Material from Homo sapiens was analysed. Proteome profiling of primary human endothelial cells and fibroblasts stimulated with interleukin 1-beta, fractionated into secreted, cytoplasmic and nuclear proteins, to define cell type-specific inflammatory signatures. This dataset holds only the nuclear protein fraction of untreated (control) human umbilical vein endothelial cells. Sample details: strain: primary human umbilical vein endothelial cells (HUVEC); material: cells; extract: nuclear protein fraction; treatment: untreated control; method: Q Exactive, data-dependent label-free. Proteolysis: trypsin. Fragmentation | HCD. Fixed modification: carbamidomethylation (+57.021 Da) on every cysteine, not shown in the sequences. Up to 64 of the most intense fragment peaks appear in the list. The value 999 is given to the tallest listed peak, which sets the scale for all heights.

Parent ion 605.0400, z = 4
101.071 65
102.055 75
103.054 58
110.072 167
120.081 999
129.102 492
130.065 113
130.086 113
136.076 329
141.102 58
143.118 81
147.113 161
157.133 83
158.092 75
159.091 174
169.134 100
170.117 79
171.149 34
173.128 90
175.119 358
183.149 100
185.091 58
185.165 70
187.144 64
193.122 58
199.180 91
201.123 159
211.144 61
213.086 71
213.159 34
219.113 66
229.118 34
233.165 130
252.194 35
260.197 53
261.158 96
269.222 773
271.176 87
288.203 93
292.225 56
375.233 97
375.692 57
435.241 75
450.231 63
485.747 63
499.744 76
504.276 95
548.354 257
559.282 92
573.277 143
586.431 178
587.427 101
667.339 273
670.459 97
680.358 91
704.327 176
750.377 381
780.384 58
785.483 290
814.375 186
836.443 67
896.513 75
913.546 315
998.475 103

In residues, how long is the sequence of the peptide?
It contains 19 residues.

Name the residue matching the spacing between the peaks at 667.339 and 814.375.
The gap equals 147.036 and corresponds to methionine (M) with oxidation, which has a residue mass of 147.035.

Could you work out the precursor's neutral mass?
Mass (neutral) 2416.131 Da, computed as (m/z − 1.00728) × 4.

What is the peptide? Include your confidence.
KVNWHDFAFFDPVM[+15.9949]YESLR
Match confidence: secure, 99%

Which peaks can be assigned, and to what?
imm(E) (102.055), imm(H) (110.072), imm(F) (120.081), imm(Y) (136.076), y1-NH3 (158.092), imm(W) (159.091), y1 (175.119), b2-NH3 (211.144), y2-NH3 (271.176), y2 (288.203), y3 (375.233), b8^2 (499.744), y4 (504.276), b9^2 (573.277), y5 (667.339), b11^2 (704.327), y6-CH4SO (750.377), b6 (780.384), y6 (814.375), b8 (998.475)

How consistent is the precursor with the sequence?
Theory gives m/z 605.0400; the error is then -0.1 ppm.

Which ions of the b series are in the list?
b6, b8, b9 and b11.

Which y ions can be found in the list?
y1, y2, y3, y4, y5 and y6.